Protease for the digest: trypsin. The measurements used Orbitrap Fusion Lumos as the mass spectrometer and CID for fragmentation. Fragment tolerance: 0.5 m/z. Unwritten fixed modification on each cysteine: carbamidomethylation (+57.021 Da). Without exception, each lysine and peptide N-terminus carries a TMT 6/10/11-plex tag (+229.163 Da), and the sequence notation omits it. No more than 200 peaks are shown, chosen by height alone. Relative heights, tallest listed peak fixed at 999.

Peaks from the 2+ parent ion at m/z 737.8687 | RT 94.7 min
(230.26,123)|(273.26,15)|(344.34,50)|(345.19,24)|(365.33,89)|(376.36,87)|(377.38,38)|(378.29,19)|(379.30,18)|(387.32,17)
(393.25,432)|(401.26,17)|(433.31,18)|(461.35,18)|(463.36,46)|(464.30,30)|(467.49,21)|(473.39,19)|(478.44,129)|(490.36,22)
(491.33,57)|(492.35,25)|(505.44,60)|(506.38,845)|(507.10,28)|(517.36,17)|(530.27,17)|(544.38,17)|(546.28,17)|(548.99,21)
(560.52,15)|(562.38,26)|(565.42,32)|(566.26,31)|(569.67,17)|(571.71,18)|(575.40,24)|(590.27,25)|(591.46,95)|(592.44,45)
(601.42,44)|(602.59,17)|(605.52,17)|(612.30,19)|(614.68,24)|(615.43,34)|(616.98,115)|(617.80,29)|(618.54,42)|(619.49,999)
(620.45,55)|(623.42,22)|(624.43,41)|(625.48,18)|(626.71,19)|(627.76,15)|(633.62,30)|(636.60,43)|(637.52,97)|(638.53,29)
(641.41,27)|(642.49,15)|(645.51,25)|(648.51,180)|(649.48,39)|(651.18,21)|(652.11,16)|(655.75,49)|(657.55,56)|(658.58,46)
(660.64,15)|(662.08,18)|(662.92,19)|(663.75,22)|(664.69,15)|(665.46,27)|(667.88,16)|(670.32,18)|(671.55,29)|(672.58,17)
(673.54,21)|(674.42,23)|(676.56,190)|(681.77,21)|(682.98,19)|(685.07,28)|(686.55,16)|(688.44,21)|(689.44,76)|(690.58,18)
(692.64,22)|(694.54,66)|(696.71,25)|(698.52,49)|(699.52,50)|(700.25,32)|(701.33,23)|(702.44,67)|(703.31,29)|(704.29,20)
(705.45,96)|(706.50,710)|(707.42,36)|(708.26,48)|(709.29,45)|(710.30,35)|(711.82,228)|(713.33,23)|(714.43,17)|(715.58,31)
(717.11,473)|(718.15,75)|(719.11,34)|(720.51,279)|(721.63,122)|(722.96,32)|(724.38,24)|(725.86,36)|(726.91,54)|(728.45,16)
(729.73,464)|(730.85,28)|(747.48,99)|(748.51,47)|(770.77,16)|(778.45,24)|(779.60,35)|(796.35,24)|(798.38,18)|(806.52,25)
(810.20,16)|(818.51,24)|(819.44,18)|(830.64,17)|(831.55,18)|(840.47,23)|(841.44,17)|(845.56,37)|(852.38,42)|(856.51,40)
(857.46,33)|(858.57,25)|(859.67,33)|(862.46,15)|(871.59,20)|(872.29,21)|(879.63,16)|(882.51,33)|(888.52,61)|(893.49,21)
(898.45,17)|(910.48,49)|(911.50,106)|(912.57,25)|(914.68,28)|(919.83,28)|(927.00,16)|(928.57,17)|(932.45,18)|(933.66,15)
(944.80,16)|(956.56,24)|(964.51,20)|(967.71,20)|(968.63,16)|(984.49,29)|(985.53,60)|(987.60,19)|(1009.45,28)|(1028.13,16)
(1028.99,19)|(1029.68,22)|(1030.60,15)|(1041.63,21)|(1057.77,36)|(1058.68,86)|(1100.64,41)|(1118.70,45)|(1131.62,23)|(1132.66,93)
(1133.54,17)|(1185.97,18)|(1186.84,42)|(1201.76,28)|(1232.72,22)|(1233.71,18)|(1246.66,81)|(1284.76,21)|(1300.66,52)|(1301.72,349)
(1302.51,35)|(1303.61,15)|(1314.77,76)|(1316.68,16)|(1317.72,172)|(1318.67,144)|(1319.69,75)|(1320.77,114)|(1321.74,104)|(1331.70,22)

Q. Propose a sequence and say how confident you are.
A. NFQQYFQDR [almost certain, 98%]

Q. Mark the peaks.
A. b3 = 619.49; p-NH3++ = 729.73; b4 = 747.48; a3 = 591.46; b2 = 491.33; b3 13C = 620.45; b8 = 1300.66; b1 = 344.34; b5 = 910.48; b4 13C = 748.51; a2 = 463.36; b3-H2O = 601.42; y7 = 984.49; b2 13C = 492.35; y8 = 1131.62; b5-NH3 = 893.49; b3-H2O 13C = 602.59

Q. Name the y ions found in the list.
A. y7 and y8.

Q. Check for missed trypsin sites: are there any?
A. Missed sites: 0.

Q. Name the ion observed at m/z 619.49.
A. The ion observed at m/z 619.49 is b3. It represents the first 3 residues (NFQ), charge 1+.

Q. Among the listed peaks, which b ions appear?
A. b1, b2, b3, b4, b5 and b8.